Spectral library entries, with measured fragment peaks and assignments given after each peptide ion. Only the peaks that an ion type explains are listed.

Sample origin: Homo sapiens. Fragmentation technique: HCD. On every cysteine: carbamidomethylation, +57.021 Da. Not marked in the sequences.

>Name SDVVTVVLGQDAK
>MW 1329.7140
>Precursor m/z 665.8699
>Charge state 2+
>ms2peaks
930.531  53 (y9)
829.488  17 (y8)
730.416  70 (y7)
631.347  61 (y6)
518.259  79 (y5)
484.245  21 (b5-H2O)
461.242  13 (y4)
333.180  36 (y3)
302.138  100 (b3)
218.152  36 (y2)
203.067  18 (b2)
201.123  13 (y2-NH3)
199.146  12 (VV internal)
187.073  7 (DA internal)
175.072  9 (a2)
171.151  10 (VV-CO internal)
147.114  21 (y1)
130.088  13 (y1-NH3)
129.104  39 (y1-H2O)
//
P(correct): 99%

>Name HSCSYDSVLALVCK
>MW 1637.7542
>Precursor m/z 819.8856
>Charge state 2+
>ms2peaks
1501.704  16 (y13)
1414.671  18 (y12)
1254.647  17 (y11)
1234.569  22 (b11 isotope)
1233.566  20 (b11)
1120.471  34 (b10)
1102.471  15 (b10-H2O)
936.353  17 (b8)
811.379  35 (precursor-NH3(2+))
810.876  31 (precursor-H2O(2+))
590.333  17 (y5)
560.739  18 (b10(2+))
525.218  25 (b9(2+))
519.293  16 (y4)
406.212  36 (y3)
307.143  89 (y2)
290.115  14 (y2-NH3)
225.098  100 (b2)
187.109  15 (SV internal)
147.113  38 (y1)
136.076  27 (Y immonium)
130.087  20 (y1-NH3)
129.102  56 (y1-H2O)
//
P(correct): 99%

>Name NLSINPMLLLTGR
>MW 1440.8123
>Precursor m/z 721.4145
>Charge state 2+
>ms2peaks
1214.688  63 (y11)
1127.658  30 (y10)
1014.574  75 (y9)
900.531  100 (y8)
672.438  12 (y6)
559.356  17 (y5)
446.270  12 (y4)
410.238  11 (b4-H2O)
333.187  11 (y3)
315.166  19 (b3)
297.156  62 (b3-H2O)
228.134  62 (b2)
211.108  12 (b2-NH3)
201.123  15 (LS internal)
200.139  77 (a2)
183.112  20 (LS-H2O internal)
175.119  22 (y1)
173.128  17 (LS-CO internal)
//
P(correct): 99%

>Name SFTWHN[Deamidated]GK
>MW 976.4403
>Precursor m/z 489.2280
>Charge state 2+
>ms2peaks
743.349  30 (y6)
725.338  5 (y6-H2O)
642.301  16 (y5)
540.221  10 (TWHN[Deamidated] internal)
456.221  28 (y4)
438.211  10 (y4-H2O)
425.194  9 (TWH internal)
407.183  3 (TWH-H2O internal)
372.178  3 (y6(2+))
363.173  3 (y6-H2O(2+))
336.156  3 (b3)
324.146  9 (WH internal)
319.162  13 (y3)
310.115  3 (HN[Deamidated]G internal)
253.094  25 (HN[Deamidated] internal)
235.108  14 (b2)
207.113  100 (a2)
204.135  17 (y2)
187.108  2 (y2-NH3)
186.124  4 (y2-H2O)
159.092  5 (W immonium)
147.113  3 (y1)
130.087  3 (y1-NH3)
129.103  10 (y1-H2O)
120.081  21 (F immonium)
110.072  8 (H immonium)
//
P(correct): 99%